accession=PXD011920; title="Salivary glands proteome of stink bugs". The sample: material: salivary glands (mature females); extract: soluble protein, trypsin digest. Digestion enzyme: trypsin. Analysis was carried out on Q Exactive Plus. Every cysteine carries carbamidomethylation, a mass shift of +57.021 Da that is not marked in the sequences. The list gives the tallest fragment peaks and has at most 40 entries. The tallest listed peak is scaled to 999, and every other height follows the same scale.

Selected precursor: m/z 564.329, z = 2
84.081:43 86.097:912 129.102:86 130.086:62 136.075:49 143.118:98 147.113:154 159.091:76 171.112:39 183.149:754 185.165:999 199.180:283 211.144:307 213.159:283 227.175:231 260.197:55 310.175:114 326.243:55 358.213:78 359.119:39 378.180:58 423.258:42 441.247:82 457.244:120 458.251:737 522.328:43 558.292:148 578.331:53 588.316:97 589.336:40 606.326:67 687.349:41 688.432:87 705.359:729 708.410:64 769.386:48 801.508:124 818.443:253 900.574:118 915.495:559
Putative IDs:
1. VIPIFTFYK (confidence 99%)
Modifications: none | Calculated monoisotopic mass: 1126.6427 Da | Backbone bonds with an ion: 7 of 8 | Neutral mass: 1126.643 Da | Stretches of unproven order: V1-I2
Peak assignments:
ion	m/z
y1	147.113
y2	310.175
y3	457.244
y4	558.292
y5	705.359
y6	818.443
y7	915.495
y7²⁺	458.251
b2	213.159
y1-H2O	129.102
y1-NH3	130.086
y5-H2O	687.349
a2	185.165
internal-IP-CO	183.149
internal-IP	211.144
internal-PIF	358.213
internal-PIFTF	606.326
internal-PIFTFY	769.386
K-NH3 immonium	84.081
L/I immonium	86.097
Y immonium	136.075